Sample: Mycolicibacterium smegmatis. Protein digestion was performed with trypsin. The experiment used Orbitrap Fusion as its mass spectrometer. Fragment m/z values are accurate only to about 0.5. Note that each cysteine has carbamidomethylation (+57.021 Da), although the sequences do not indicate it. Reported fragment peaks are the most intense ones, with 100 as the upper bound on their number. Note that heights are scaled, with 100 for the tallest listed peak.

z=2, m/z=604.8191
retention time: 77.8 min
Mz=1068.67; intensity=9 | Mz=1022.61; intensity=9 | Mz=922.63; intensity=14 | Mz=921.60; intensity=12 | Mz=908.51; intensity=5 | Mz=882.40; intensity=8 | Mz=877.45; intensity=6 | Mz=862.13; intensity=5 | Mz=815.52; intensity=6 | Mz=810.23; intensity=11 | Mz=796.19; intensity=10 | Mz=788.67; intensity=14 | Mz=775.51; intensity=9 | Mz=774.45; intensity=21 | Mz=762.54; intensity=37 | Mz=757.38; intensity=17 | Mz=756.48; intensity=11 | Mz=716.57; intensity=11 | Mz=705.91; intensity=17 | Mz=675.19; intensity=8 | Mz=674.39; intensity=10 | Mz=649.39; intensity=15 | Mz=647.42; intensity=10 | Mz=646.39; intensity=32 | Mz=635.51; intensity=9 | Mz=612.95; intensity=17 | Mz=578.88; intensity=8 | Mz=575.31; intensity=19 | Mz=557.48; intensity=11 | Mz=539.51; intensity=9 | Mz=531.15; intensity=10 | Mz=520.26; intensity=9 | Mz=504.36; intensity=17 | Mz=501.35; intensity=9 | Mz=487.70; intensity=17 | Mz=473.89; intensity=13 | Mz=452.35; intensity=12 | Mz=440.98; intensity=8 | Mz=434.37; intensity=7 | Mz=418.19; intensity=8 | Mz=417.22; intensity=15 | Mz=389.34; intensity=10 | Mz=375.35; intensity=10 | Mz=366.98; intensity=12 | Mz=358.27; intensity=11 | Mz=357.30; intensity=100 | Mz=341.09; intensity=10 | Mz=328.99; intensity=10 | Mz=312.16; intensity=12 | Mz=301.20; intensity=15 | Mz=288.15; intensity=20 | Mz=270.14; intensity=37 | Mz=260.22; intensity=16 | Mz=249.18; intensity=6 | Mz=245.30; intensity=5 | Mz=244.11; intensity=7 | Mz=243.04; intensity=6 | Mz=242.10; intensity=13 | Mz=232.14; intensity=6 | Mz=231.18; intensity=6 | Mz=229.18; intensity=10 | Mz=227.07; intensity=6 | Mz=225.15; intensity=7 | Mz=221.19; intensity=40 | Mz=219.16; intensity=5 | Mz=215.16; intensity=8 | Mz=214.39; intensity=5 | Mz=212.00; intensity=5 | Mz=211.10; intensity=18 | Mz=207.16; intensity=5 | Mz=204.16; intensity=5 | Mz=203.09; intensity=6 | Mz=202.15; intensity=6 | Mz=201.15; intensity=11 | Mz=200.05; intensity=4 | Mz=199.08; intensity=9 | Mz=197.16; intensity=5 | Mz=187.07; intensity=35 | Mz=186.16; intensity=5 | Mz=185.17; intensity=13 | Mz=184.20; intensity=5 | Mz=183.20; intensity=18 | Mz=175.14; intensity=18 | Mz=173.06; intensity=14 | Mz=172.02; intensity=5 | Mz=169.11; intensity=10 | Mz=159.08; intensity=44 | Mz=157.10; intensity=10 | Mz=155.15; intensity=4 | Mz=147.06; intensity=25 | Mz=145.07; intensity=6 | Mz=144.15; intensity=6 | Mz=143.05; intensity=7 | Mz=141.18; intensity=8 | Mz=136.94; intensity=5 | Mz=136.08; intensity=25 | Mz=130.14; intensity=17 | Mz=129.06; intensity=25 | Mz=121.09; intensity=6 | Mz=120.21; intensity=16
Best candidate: DATFQAAFPLK
Conf.: confident, 99%
Modified residues: none
Molecular formula: C57H85N13O16
Precursor mass error: -0.1 ppm
Backbone bonds with an ion: 9 of 10
From protein: Topoisomerase subunit TopoN (topoN, A0QPN2)
Residues: 498-508
Measured neutral mass: 1207.624 Da
Peaks accounted for: 357.30: y3; 159.08: a2; 270.14: b3-H2O; 187.07: b2; 646.39: y6; 147.06: y1; 129.06: y1-H2O; 774.45: y7; 288.15: b3; 575.31: y5; 504.36: y4; 757.38: y7-NH3; 260.22: y2; 120.21: imm F; 417.22: b4-H2O; 921.60: y8; 358.27: y3 13C; 169.11: b2-H2O; 647.42: y6 13C; 1022.61: y9; 775.51: y7 13C